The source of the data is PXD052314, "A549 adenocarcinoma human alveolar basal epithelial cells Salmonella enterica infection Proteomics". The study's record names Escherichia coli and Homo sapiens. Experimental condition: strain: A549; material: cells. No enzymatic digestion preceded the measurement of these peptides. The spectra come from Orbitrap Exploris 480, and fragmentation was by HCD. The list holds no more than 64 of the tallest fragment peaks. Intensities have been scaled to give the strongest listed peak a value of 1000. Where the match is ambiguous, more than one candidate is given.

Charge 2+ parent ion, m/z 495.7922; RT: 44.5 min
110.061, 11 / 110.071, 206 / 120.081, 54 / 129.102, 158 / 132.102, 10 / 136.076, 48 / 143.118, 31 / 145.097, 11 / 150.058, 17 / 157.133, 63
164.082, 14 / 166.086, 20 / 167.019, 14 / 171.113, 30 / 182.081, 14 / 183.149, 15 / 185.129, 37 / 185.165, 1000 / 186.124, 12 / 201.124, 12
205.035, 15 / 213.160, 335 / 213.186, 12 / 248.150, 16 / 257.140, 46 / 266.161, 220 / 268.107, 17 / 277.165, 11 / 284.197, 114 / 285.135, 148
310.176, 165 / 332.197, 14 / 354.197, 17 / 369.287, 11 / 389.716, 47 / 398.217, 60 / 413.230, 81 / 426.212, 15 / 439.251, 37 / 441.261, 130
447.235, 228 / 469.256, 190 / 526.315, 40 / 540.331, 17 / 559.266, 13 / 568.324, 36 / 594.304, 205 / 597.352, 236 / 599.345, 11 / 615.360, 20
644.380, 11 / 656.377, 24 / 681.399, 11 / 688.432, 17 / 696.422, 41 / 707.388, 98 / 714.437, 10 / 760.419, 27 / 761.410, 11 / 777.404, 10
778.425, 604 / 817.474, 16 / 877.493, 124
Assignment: LVAIFHKY, 0.99
Formula: C50H75N11O10
Precursor mass error: +0.0 ppm
Matched intensity: 80%
Bond coverage: 7 of 7
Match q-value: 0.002
Measured neutral mass: 989.570 Da
Order not shown by the fragments: none
Ions assigned: immonium H = 110.071 | immonium F = 120.081 | immonium Y = 136.076 | internal-VA-CO = 143.118 | internal-AI-CO = 157.133 | internal-VA = 171.113 | y1 = 182.081 | internal-AI = 185.129 | a2 = 185.165 | b2 = 213.160 | internal-FH-CO = 257.140 | internal-HK = 266.161 | b3 = 284.197 | internal-FH = 285.135 | y2 = 310.176 | internal-AIF = 332.197 | y5++ = 354.197 | y6++ = 389.716 | internal-IFH = 398.217 | internal-FHK = 413.230 | y7++ = 439.251 | y3 = 447.235 | internal-AIFH = 469.256 | internal-IFHK = 526.315 | y4 = 594.304 | y5 = 707.388 | y6 = 778.425 | y7 = 877.493